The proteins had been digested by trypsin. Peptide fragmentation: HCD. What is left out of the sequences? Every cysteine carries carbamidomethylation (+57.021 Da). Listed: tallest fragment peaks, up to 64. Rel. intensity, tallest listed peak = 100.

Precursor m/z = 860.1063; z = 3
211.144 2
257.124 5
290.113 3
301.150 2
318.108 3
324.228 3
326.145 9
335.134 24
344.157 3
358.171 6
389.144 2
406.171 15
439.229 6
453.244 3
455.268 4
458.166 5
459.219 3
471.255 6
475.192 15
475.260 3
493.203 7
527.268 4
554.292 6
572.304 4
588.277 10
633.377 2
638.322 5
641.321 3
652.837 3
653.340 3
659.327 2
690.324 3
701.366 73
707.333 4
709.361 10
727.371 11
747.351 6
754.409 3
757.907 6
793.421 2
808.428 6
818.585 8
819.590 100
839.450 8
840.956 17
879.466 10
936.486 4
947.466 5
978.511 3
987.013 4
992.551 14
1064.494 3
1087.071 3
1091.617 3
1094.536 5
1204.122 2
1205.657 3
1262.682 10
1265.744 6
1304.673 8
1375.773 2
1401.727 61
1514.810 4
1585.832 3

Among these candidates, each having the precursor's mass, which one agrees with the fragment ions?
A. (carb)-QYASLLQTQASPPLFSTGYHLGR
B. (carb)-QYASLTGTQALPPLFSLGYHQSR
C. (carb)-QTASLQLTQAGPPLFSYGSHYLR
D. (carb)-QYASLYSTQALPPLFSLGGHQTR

Answer B: (carb)-QYASLTGTQALPPLFSLGYHQSR.

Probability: 0.99
Marked peaks:
211.14	int. LP
301.15	int. TQA
318.11	b2-NH3
335.13	b2
358.17	int. GTQA
389.14	b3-NH3
406.17	b3
475.19	b4-H2O
493.20	b4
527.27	y4
588.28	b5-H2O
652.84	y11 2+
653.34	y11 2+ isotope
690.32	y5
701.37	y12 2+
707.33	b6
747.35	y6
757.91	y13 2+
793.42	y14 2+
936.49	y17 2+
947.47	y8
987.01	y18 2+
1064.49	b10
1087.07	y20 2+
1094.54	y9
1204.12	y22 2+
1304.67	y11
1401.73	y12
1514.81	y13
1585.83	y14